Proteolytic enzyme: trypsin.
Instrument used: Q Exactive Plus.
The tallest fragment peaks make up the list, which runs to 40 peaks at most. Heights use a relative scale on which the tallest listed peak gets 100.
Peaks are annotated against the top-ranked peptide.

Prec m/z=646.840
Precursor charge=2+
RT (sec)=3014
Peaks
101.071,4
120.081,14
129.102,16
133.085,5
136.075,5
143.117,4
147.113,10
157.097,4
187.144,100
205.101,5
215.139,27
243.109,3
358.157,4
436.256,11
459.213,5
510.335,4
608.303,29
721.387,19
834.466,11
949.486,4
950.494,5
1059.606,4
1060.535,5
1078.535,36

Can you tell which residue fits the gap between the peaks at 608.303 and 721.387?
gap=113.084; residue=leucine or isoleucine (L/I); residue mass=113.084

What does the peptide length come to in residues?
Residue count: 12.

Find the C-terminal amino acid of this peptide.
Residue: lysine (K).

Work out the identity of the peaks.
m/z 147.113: y1
m/z 436.256: y4
m/z 608.303: y6
m/z 721.387: y7
m/z 834.466: y8
m/z 1078.535: y10
m/z 215.139: b2
m/z 459.213: b4
m/z 129.102: y1-H2O
m/z 1060.535: y10-H2O
m/z 187.144: a2
m/z 120.081: imm F

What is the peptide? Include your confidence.
  TIEDLLGDFAAK (confidence 0.99)

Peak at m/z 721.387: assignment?
It is y7 at m/z 721.387: the last 7 residues (LGDFAAK), charge 1+.

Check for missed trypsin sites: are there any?
Zero missed sites.